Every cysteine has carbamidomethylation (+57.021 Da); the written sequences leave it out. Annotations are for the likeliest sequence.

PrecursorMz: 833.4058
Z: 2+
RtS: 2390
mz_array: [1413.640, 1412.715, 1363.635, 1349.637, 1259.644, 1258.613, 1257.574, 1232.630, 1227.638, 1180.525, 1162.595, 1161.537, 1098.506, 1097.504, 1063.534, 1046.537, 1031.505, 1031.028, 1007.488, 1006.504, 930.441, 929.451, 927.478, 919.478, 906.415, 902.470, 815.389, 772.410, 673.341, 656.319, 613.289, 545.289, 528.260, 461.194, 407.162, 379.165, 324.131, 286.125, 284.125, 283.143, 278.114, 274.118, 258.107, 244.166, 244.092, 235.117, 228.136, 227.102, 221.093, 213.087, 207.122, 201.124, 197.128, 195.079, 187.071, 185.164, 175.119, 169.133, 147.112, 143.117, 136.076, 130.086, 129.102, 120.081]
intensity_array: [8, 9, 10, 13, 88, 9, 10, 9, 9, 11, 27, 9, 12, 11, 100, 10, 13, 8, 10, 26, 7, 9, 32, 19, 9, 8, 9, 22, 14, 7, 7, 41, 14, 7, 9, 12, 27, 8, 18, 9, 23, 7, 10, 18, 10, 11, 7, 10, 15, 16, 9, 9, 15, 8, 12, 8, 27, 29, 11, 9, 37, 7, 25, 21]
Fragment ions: y1 +R 175.119, y4 +PCL 545.289, y5 +Q 673.341, y6 +V 772.410, y7 +F 919.478, y8 +S 1006.504, y9 +G 1063.534, y10 +V 1162.595, y11 +P 1259.644, b2 +YG 221.093, b3 +G 278.114, b4 +E 407.162, y4-NH3 528.260, y5-NH3 656.319, y7-NH3 902.470, int PV-CO 169.133, int GE 187.071, int PV 197.128, int EP 227.102, int GGE 244.092, int GEP 284.125, imm(F) 120.081, imm(Y) 136.076
Likeliest peptide: YGGEPVGSFVQPCLR
Probability correct: 0.99
Modifications: only the fixed ones | Molecular formula: C74H112N20O22S | Calculated mass: 1664.7981 Da | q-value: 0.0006

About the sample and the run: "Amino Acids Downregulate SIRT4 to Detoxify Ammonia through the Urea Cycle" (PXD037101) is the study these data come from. The sample under study is from Mus musculus. Recorded for this sample: material: liver; extract: carbamyl-lysine peptide immunoenrichment. The proteins were cleaved with trypsin. Mass spectrometer: Orbitrap Fusion Lumos. Fragmentation method: HCD.